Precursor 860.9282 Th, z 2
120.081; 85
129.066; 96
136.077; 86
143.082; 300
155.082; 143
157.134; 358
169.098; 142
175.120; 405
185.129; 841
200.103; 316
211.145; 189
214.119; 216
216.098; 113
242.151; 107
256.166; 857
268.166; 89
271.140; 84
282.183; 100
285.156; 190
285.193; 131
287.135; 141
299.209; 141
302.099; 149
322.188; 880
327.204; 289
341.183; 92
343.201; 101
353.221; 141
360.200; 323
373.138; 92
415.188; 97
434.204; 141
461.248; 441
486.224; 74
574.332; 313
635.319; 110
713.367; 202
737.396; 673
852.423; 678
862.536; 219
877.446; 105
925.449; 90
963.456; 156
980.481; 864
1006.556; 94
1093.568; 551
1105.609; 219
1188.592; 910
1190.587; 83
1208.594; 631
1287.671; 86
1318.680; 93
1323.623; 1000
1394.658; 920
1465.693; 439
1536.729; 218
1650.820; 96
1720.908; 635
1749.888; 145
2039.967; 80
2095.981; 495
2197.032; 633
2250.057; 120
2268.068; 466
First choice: LAAAADDLQDYLTGQR
Reliability: 99%
Molecular formula: C73H117N21O27
Error: -0.5 ppm
Share of listed intensity explained: 59%
Protein match: glycogen phosphorylase (malP, A0ABY3YXX4)
Position in protein: 79-94
Organism: Streptomyces rimosus
Precursor neutral mass: 1719.842 Da
Order not shown by the fragments: L1-A2, G14-Q15
Fragment ions: 1323.623 [y11], 1394.658 [y12], 980.481 [y8], 256.166 [b3], 185.129 [b2], 852.423 [y7], 737.396 [y6], 1208.594 [y10], 1093.568 [y9], 461.248 [y4], 1465.693 [y13], 175.120 [y1], 157.134 [a2], 360.200 [y3], 574.332 [y5], 143.082 [AA internal], 327.204 [b4], 1536.729 [y14], 214.119 [AAA internal], 285.156 [AAAA internal], 963.456 [y8-NH3], 302.099 [ADD internal], 287.135 [TGQ internal], 299.209 [a4], 242.151 [LQ internal], 373.138 [AADD internal], 136.077 [Imm-Y], 1190.587 [y10-H2O]

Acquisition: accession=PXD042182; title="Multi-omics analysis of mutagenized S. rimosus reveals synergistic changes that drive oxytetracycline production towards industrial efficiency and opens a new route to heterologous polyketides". The material is from Streptomyces rimosus subsp. rimosus. The sample: material: cells. Protease used: trypsin. Analysis was carried out on Q Exactive HF. Fragment m/z values are singly charged equivalents where a charge could be assigned, and as recorded otherwise.